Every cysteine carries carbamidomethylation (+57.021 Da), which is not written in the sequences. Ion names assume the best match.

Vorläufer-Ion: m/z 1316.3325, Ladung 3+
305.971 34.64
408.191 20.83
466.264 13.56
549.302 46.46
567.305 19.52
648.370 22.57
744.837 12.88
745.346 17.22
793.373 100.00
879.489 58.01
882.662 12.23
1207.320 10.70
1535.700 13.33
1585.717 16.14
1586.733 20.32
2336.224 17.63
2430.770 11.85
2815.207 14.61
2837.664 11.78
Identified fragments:
mz,ion
408.191,y3
466.264,b4
549.302,b5-H2O
567.305,b5
648.370,b6-H2O
744.837,y13++
745.346,y13++ M+1
793.373,y14++
879.489,b8
1585.717,y14
1586.733,y14 M+1
Ranked matches:
  [-17.0265]-QLLQTVNVPIIDGAKEVSSLEGSPPPCLGQEEAVCTK (prob. 60%)
Precursor neutral mass: 3945.976 Da

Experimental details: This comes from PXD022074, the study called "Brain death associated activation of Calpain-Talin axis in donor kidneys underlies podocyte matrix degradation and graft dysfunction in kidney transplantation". The sample material stems from Homo sapiens. Recorded for this sample: run type: fraction series; material: kidney cortex biopsy, pooled; fraction: gel slice 03. The digesting enzyme was trypsin. MS used: Q Exactive HF.